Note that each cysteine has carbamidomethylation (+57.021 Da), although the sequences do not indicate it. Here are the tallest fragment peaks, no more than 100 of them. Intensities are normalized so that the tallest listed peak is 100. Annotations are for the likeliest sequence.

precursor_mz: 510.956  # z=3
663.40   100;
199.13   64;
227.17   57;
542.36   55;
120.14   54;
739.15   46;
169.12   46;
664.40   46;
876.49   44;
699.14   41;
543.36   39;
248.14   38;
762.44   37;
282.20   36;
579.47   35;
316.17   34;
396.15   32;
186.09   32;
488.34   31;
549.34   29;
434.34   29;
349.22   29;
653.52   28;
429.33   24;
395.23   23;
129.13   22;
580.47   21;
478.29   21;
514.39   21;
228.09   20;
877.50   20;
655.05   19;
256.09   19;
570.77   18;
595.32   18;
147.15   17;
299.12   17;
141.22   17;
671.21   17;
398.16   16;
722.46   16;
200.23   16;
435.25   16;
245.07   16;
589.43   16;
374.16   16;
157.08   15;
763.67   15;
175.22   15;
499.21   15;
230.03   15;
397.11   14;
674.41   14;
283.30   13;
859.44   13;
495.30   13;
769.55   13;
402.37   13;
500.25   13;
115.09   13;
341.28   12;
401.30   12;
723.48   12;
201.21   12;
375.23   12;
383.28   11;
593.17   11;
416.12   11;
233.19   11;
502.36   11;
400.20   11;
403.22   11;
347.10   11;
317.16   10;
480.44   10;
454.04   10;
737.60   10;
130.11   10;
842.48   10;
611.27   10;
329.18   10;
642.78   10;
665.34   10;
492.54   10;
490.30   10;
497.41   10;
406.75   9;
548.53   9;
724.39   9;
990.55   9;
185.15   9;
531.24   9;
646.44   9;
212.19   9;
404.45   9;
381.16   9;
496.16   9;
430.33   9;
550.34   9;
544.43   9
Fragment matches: 147.15 -> y1, 248.14 -> y2, 434.34 -> y4, 549.34 -> y5, 663.40 -> y6, 762.44 -> y7, 876.49 -> y8, 495.30 -> y9++, 579.47 -> y11++, 227.17 -> b2, 542.36 -> b5, 769.55 -> b7, 129.13 -> y1-H2O, 199.13 -> a2, 514.39 -> a5, 120.14 -> immonium F, 550.34 -> y5 isotope, 664.40 -> y6 isotope, 877.50 -> y8 isotope
Candidate sequences: {"LLFPAINVNDSVTK": "99%"}
Mods: none
Cleavages seen: 10 of 13
Source protein: Adenosylhomocysteinase (ahcY, A9VYP7)
Precursor neutral mass: 1529.846 Da

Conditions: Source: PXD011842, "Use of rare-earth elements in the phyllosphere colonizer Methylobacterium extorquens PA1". The sample comes from Methylorubrum extorquens PA1. Digestion was done with trypsin. Precursors were fragmented using HCD; instrument: Orbitrap Fusion. MS2 resolution: low (0.5 m/z tolerance).